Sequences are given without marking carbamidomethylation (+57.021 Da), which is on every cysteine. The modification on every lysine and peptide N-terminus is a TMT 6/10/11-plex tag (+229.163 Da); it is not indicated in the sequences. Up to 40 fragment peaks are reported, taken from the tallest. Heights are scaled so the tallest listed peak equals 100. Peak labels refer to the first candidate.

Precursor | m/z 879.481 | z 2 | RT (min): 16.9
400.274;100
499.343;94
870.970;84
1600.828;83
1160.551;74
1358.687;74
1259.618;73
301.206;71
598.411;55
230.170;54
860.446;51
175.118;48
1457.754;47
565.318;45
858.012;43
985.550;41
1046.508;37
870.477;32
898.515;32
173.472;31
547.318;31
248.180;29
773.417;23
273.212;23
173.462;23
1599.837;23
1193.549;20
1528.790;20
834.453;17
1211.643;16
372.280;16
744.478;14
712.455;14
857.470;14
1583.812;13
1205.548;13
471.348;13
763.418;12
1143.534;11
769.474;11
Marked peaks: 175.118 y1, 547.318 y5, 773.417 y7, 860.446 y8, 1046.508 y10, 1160.551 y11, 1259.618 y12, 1358.687 y13, 1457.754 y14, 301.206 b1, 400.274 b2, 499.343 b3, 598.411 b4, 712.455 b5, 769.474 b6, 898.515 b7, 985.550 b8, 1211.643 b10, 1143.534 y11-NH3, 273.212 a1, 372.280 a2, 471.348 a3, 870.477 p-H2O 2+, 870.970 p-NH3 2+, 230.170 intact tag
Best match: AVVVNGESPESATLR
Certainty: high
Alternative assignments: nothing close
Mods: only the fixed ones | Calculated monoisotopic mass: 1756.9522 Da | Share of listed intensity explained: 74% | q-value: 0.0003 | Source protein: Uncharacterized protein (CTHT_0004720, G0RXY4) | Position in protein: 7-21 | Organism: Chaetomium thermophilum | Precursor neutral mass: 1756.947 Da

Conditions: The sample originates from Thermochaetoides thermophila. Conditions of this sample: strain: CGMCC 3.17990; material: mycelium; medium: CCM medium; time: 3 days growth; temperature: 30, 50 and 55 °C mixed in one TMT set; fraction: 12. Proteins were digested with trypsin. Recorded with HCD fragmentation (instrument: Q Exactive Plus).